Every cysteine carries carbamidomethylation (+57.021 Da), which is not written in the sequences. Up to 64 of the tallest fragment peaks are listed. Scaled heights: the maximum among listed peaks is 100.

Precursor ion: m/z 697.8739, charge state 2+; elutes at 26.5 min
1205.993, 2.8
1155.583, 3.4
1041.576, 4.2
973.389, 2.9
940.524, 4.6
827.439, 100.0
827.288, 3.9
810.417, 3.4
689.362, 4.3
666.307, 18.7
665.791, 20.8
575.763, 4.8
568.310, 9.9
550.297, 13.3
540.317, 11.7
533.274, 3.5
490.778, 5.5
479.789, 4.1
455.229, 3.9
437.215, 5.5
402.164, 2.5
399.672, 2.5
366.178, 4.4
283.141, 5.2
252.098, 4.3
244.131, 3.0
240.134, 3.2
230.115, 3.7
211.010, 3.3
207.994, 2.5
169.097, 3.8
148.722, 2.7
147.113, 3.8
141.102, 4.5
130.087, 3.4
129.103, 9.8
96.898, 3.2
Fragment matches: 147.113 y1+ +K, 827.439 y7+, 940.524 y8+ +I, 1041.576 y9+ +T, 169.097 b2+ +AP, 240.134 b3+ +A, 455.229 b5+ +NT, 568.310 b6+ +I, 129.103 y1-H2O+, 130.087 y1-NH3+, 810.417 y7-NH3+, 437.215 b5-H2O+, 550.297 b6-H2O+, 141.102 a2+, 540.317 a6+, 689.362 prec-NH3++, 283.141 PAN internal
Likeliest peptide: APANTIPPERNSK (0.99)
Formula: C59H99N19O20 | Theoretical neutral mass: 1393.7314 Da | Share of listed intensity explained: 65% | Bond coverage: 6 of 12 | Taxon: Mus musculus | Precursor neutral mass: 1393.733 Da | Residues whose order the peaks leave open: A1-P2, P7-S12

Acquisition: Organism(s): Mus musculus. Recorded for this sample: material: primary hepatocytes; genotype: liver-specific Cluh knockout. Cleavage enzyme: trypsin. Precursors were fragmented using HCD; instrument: Q Exactive.